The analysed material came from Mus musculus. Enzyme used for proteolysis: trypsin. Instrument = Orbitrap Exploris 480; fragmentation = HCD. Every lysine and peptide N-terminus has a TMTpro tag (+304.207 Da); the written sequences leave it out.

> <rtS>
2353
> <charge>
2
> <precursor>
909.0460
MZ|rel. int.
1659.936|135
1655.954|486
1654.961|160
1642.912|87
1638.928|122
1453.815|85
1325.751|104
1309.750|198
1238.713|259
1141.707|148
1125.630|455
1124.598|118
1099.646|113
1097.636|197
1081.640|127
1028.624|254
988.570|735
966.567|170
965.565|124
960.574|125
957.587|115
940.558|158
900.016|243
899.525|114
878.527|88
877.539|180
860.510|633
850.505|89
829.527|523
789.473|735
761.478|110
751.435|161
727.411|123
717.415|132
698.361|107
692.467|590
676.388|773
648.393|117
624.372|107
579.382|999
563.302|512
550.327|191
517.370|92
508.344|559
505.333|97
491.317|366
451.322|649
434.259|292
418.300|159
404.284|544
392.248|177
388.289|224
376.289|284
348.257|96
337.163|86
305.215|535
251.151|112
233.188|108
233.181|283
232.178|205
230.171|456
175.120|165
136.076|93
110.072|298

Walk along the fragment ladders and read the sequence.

Precursor m/z = 909.0460, charge = 2+, neutral mass = 1816.077 Da.

In the y series, reading runs from the C-terminus and begins at water plus a proton (19.018):
y1 451.322: +432.304 = K(+304.21)
y2 508.344: +57.022 = G
y3 579.382: +71.038 = A
y4 692.467: +113.085 = L/I
y5 829.527: +137.060 = H
y6 957.587: +128.060 = Q
y7 1028.624: +71.037 = A
y8 1141.707: +113.083 = L/I
Remainder from the last y ion to MH+: 675.38 = residues left unassigned

b-ion ladder, read starting at the N-terminus, from a single proton (1.007):
b1 434.259: +433.252 = E with the terminal +304.21
b2 563.302: +129.043 = E
b3 676.388: +113.086 = L/I
b4 789.473: +113.085 = L/I
b5 860.510: +71.037 = A
b6 988.570: +128.060 = Q
b7 1125.630: +137.060 = H
b8 1238.713: +113.083 = L/I
b9 1309.750: +71.037 = A
From the last b ion to the whole peptide (MH+ - H2O): 489.32 = a gap, perhaps G + K(+304.21)

For the matched peptide, EELLAQHLAGK, the calculated mass is 1816.070 Da. Caveat: nothing in these steps tells L from I.

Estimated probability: 0.99
Fragment matches:
110.072 → H immonium
251.151 → int. HL
305.215 → tag ion
337.163 → int. AQH
434.259 → b1
451.322 → y1
491.317 → y2-NH3
508.344 → y2
563.302 → b2
579.382 → y3
648.393 → a3
676.388 → b3
692.467 → y4
761.478 → a4
789.473 → b4
829.527 → y5
860.510 → b5
940.558 → y6-NH3
957.587 → y6
960.574 → a6
988.570 → b6
1028.624 → y7
1097.636 → a7
1125.630 → b7
1141.707 → y8
1238.713 → b8
1309.750 → b9
Likely also present: VSPYVSGEIQK (2+, m/z 908.03): b4 751.435, b5 850.505, y5 878.527, y6 965.565